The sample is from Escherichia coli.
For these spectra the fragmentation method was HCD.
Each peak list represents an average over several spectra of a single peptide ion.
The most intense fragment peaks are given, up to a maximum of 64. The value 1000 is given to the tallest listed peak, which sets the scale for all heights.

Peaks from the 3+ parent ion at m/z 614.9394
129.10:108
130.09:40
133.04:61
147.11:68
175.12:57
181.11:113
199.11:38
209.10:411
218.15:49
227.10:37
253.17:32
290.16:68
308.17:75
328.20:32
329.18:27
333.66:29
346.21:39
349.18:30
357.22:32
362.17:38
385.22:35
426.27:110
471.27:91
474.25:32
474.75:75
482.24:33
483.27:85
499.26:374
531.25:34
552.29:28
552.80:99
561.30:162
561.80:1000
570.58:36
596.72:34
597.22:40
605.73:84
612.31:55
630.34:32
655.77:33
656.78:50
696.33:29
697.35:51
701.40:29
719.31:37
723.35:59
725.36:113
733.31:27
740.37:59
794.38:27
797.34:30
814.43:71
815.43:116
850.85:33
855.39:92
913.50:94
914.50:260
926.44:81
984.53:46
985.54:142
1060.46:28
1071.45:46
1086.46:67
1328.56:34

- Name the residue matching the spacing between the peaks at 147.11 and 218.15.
  The peaks are 71.04 apart, matching alanine (A) with residue mass 71.04.

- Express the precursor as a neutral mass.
  Applying (m/z − 1.00728) × 3 yields 1841.796 Da.

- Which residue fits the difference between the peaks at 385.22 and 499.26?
  The distance between the peaks is 114.04, which fits the residue mass of asparagine (N), 114.04.

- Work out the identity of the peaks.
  [(147.11, "y1 +K"), (218.15, "y2 +A"), (346.21, "y3 +Q"), (483.27, "y4 +H"), (612.31, "y5 +E"), (740.37, "y6 +Q"), (855.39, "y7 +D"), (926.44, "y8 +A"), (1086.46, "y9 +C[Carbamidomethyl]"), (385.22, "b3 +LRD"), (499.26, "b4 +N"), (129.10, "y1-H2O"), (130.09, "y1-NH3"), (328.20, "y3-H2O"), (329.18, "y3-NH3"), (723.35, "y6-NH3"), (362.17, "y6-NH3++"), (253.17, "b2-NH3"), (482.24, "b4-NH3"), (357.22, "a3"), (471.27, "a4"), (133.04, "Imm-C(cam)")]

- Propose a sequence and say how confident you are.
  {"LRDNP[Dioxidation]EC[Carbamidomethyl]ADQEHQAK": "firm"}